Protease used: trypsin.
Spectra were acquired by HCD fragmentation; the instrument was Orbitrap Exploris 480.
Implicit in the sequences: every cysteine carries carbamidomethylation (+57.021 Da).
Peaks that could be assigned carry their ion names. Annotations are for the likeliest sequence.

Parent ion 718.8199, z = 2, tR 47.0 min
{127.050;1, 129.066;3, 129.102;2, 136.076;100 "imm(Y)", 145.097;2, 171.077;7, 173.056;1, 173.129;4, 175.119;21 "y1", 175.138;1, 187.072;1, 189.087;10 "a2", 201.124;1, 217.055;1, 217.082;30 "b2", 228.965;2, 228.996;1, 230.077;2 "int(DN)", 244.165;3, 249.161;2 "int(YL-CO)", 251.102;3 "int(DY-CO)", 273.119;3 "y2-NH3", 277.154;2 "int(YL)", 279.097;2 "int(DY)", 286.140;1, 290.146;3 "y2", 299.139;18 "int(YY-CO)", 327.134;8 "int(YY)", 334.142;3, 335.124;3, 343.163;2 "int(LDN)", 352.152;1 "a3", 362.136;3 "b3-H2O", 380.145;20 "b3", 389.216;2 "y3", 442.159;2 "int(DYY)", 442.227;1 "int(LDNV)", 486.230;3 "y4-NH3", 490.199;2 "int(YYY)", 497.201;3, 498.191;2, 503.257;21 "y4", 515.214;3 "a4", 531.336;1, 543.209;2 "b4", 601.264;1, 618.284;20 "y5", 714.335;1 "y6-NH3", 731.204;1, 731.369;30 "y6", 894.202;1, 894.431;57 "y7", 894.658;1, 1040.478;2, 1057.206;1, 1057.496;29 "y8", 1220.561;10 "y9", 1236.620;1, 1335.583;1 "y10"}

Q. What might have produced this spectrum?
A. TDYYYLDNVDR
Conf.: secure

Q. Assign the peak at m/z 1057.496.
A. Identity of m/z 1057.496: y8 - the last 8 residues (YYLDNVDR), charge 1+.